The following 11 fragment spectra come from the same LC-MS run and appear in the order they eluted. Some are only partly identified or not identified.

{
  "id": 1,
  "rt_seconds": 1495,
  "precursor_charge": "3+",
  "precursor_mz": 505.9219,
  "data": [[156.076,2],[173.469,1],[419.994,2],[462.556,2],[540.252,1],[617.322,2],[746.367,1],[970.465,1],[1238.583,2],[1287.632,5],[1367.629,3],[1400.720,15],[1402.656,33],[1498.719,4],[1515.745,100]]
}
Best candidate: DRERVNEAREEL
P(correct): 0.90
Alternatives: none close
Annotation:
b4-NH3 540.252
y5 617.322
y6 746.367
b8 970.465
b10-NH3 1238.583
b11-NH3 1367.629
y11 1400.720
parent 1515.745

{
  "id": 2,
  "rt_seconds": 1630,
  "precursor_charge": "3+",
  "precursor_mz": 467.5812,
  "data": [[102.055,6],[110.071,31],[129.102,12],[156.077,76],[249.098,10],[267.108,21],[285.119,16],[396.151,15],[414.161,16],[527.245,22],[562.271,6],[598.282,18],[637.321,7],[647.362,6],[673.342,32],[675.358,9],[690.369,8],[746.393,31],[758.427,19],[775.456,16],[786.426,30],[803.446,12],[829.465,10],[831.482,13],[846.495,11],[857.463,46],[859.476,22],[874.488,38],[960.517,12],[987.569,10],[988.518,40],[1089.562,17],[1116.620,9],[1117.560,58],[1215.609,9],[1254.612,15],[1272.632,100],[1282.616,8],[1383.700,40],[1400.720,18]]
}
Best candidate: KGARYNLAIEEH
P(correct): 0.99
Alternatives: none close
Annotation:
imm. E 102.055
imm. H 110.071
y1 156.077
y2-H2O 267.108
y2 285.119
y3-H2O 396.151
y3 414.161
y4 527.245
y5 598.282
b6-NH3 673.342
b6 690.369
a7 775.456
b7-NH3 786.426
b7 803.446
a8 846.495
b8-NH3 857.463
b8 874.488
b9 987.569
b10 1116.620
y10 1215.609
y11-H2O 1254.612
y11 1272.632
parent 1400.720

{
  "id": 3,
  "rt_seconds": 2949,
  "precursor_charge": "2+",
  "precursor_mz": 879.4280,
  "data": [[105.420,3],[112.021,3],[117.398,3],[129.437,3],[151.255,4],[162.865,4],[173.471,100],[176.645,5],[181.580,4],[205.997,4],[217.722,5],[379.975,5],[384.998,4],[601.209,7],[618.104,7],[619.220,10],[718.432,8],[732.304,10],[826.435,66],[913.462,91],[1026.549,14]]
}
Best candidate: SGEETDLISPPQEEVK
P(correct): 0.90
Alternatives: none close
Annotation:
b6-H2O 601.209
b6 619.220
b7 732.304
y7 826.435
y8 913.462
y9 1026.549

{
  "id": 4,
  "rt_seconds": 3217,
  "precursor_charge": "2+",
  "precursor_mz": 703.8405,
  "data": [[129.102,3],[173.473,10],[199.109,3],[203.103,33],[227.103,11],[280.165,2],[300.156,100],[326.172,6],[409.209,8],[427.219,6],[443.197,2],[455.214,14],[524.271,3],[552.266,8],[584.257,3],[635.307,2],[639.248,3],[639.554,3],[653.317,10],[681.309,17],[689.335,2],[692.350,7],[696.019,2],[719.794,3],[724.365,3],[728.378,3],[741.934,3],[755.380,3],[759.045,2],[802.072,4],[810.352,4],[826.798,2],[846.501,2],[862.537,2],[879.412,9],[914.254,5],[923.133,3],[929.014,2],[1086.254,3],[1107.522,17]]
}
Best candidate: EPVTPEPEVEPPS
P(correct): 0.99
Alternatives: none close
Annotation:
a2 199.109
y2 203.103
b2 227.103
y3 300.156
b3 326.172
b4-H2O 409.209
b4 427.219
internal-EPEV 455.214
b5 524.271
internal-PEPEV 552.266
b6-H2O 635.307
b6 653.317
internal-PEPEVE 681.309
b8 879.412
b10 1107.522

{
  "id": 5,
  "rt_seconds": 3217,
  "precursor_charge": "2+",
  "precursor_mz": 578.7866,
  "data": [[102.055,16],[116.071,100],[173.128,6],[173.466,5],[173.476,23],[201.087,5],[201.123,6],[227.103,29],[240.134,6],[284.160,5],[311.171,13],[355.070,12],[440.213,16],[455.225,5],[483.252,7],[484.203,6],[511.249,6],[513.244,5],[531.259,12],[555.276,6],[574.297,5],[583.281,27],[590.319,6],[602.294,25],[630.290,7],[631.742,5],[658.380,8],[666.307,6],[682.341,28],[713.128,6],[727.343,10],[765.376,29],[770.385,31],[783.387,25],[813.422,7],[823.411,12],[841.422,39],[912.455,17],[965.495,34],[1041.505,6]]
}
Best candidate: GPSAAFAPAAAEP
P(correct): 0.98
Alternatives: none close
Annotation:
imm. E 102.055
y1 116.071
internal-AE 201.087
y2-H2O 227.103
internal-APA 240.134
internal-APAA 311.171
y5-H2O 440.213
b6-H2O 513.244
b6 531.259
y6 555.276
a7 574.297
b7 602.294
b9 770.385
a10 813.422
b10-H2O 823.411
b10 841.422
b11 912.455
b12 1041.505

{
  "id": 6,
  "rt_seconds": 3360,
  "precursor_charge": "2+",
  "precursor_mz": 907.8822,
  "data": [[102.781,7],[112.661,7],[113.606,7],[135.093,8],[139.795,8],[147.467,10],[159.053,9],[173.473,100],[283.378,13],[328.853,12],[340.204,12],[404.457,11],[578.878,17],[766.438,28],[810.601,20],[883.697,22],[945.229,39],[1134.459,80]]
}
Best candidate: no peptide assigned

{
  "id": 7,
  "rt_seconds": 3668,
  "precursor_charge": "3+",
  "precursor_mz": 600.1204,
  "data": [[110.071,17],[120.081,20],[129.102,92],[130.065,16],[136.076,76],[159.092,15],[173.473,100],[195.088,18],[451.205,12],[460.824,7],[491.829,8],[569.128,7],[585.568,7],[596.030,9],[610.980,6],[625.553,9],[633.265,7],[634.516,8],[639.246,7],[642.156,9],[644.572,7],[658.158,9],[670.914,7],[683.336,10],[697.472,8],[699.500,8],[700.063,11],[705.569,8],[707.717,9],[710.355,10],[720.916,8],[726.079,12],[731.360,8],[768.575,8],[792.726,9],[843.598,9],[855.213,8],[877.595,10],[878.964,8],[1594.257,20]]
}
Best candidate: no reliable match

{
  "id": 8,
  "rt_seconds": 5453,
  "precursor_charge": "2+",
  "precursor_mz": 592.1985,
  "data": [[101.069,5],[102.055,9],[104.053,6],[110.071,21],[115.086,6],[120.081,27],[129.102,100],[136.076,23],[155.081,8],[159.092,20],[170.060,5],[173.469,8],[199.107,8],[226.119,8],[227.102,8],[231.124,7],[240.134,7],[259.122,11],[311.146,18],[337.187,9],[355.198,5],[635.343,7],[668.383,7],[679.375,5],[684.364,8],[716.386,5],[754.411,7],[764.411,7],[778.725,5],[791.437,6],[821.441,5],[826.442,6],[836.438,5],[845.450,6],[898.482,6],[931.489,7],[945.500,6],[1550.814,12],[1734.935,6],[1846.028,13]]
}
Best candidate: no peptide assigned

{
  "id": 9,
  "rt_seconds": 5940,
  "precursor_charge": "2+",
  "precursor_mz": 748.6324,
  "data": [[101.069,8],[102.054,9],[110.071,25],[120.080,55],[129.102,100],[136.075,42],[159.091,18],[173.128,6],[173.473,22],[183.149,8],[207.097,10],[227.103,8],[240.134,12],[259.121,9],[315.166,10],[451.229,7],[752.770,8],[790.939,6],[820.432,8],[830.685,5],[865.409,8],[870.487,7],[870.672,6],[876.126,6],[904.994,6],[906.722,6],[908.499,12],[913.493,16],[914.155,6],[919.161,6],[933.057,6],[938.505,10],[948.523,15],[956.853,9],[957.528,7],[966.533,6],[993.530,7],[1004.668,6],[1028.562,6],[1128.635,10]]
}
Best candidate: unidentified

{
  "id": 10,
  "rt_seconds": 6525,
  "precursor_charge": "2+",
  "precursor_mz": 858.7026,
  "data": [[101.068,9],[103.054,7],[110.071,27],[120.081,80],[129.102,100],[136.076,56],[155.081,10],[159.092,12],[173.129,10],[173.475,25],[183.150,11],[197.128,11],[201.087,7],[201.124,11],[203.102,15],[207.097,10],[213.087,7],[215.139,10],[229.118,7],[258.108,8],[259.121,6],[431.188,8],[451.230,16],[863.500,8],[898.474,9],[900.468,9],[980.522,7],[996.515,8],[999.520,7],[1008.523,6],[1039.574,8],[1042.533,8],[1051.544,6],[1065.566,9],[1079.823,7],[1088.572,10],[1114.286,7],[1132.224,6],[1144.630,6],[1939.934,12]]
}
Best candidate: no confident match

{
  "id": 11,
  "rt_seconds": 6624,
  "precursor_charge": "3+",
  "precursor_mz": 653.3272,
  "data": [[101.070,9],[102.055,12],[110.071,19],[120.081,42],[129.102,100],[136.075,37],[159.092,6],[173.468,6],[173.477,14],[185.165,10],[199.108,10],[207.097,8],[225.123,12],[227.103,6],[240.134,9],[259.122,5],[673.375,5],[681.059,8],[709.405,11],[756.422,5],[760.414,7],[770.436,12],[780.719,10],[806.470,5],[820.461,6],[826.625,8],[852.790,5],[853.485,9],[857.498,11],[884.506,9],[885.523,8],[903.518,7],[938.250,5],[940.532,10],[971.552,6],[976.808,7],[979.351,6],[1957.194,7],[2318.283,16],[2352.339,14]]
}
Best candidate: unidentified

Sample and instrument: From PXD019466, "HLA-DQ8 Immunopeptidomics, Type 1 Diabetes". Species sampled: Homo sapiens. Peptides presented by HLA-DQ8 were immunopurified from one EBV-transformed B lymphoblastoid cell line to identify linear, spliced and modified peptides. The design is a single sample split into HPLC fractions, with no comparison between conditions. Sample details: material: B lymphoblastoid cells (EBV-transformed), HLA-DQ8 immunopurified peptides; extract: anti-HLA-DQ immunoaffinity, acid elution. Peptides analyzed as is, no protease digest. The mass spectrometer used for acquisition was Orbitrap Fusion.